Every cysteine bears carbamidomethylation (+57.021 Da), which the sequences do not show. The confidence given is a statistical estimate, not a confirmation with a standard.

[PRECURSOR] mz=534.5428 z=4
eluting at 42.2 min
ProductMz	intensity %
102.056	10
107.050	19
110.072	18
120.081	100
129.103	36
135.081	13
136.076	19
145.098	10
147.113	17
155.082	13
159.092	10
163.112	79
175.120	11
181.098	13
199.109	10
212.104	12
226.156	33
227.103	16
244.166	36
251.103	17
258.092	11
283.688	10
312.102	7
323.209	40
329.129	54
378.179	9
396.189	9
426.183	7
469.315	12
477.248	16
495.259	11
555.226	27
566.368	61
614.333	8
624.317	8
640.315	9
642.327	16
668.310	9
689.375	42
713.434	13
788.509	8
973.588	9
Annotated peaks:
y1 147.113
y2 244.166
y4 469.315
y5 566.368
y5++ 283.688
y6 713.434
y8 973.588
b2 258.092
b3 329.129
b4 426.183
b5 555.226
b6 668.310
y1-H2O 129.103
y2-H2O 226.156
a6 640.315
int PG 155.082
int PE-CO 199.109
int PGG 212.104
int PE 227.103
int PPK 323.209
int PGGPS 396.189
int PGGPSV 495.259
E immonium 102.056
F immonium 120.081
Ranked matches:
1. CPAPELPGGPSVFIFPPKPK (prob. 99%)
PTMs: only the fixed ones
Share of listed intensity explained: 64%
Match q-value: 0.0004
Protein's organism: Equus caballus
Precursor neutral mass: 2134.142 Da

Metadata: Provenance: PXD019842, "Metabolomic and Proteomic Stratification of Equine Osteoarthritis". In terms of species, the sample is from Equus caballus. Sample details: material: synovial fluid; extract: native (no depletion). Digestion: trypsin. These spectra were measured on Q Exactive.